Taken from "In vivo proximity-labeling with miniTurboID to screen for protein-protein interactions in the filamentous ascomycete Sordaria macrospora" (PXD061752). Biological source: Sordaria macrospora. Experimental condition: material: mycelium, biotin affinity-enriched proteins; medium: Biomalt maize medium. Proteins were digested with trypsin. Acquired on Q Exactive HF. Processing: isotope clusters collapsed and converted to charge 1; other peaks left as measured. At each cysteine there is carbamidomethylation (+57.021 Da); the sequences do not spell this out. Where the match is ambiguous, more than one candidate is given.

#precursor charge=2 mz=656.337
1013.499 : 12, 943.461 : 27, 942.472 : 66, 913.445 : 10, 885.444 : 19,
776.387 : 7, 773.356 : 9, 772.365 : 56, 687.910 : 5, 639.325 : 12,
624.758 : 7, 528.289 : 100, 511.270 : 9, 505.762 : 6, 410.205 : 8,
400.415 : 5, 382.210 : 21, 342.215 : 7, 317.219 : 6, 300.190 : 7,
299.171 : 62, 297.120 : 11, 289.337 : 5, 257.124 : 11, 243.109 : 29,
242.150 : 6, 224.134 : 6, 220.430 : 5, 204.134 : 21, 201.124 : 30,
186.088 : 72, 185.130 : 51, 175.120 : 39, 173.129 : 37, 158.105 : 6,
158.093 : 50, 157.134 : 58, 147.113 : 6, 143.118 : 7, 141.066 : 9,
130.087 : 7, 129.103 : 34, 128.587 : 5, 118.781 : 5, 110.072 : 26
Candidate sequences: {"LANAGLDEPQQR": "near certain, 99%"}
Theoretical neutral mass: 1310.6579 Da
Intensity explained: 66%
Bond coverage: 7 of 11
Residues whose order the peaks leave open: L1-A2, D7-E8, P9-Q11
Ion assignments: y_1 at 175.120 | y_4 at 528.289 | y_6 at 772.365 | y_7 at 885.444 | y_8 at 942.472 | y_9 at 1013.499 | b_2 at 185.130 | b_3 at 299.171 | y_1-NH3 at 158.093 | y_4-NH3 at 511.270 | y_5-H2O at 639.325 | b_5-NH3 at 410.205 | a_2 at 157.134 | int AN at 186.088 | int AGL at 242.150 | int NAG at 243.109 | int QQ at 257.124